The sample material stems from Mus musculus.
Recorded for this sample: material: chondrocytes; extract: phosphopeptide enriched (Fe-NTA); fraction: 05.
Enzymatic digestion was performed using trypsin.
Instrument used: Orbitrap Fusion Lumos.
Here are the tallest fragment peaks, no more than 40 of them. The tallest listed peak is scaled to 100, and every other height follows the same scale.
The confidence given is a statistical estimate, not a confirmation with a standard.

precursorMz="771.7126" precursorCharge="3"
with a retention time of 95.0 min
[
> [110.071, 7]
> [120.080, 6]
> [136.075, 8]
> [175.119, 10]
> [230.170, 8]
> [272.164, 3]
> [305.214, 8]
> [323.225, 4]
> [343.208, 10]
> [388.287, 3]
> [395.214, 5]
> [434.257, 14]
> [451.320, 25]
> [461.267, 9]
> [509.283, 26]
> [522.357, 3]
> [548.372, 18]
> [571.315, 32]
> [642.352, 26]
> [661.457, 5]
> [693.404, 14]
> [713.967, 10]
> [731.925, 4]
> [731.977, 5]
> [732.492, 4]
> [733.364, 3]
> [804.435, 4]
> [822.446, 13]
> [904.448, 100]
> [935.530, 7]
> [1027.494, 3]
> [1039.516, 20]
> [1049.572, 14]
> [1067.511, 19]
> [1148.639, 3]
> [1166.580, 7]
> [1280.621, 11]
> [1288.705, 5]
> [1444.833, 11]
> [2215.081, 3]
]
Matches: {"[TMTpro]-EHAFDYVNIEALPS[Phospho]PAR": "firm"}
Calculated monoisotopic mass: 2312.1163 Da
Mass error: -0.1 ppm
Observed mass: 2312.116 Da
Stretches of unproven order: I9-S14, P15-A16
Annotation: [(904.448, "b5"), (571.315, "b2"), (509.283, "y5-98"), (642.352, "b3"), (1039.516, "a6"), (1067.511, "b6"), (434.257, "b1"), (1049.572, "y10-98"), (693.404, "y7-98"), (822.446, "y8-98"), (1280.621, "b8"), (343.208, "y3"), (175.119, "y1"), (136.075, "Y immonium"), (305.214, "tag ion"), (1166.580, "b7"), (935.530, "y9-98"), (110.071, "H immonium"), (120.080, "F immonium"), (395.214, "b4^2"), (1148.639, "y11-98")]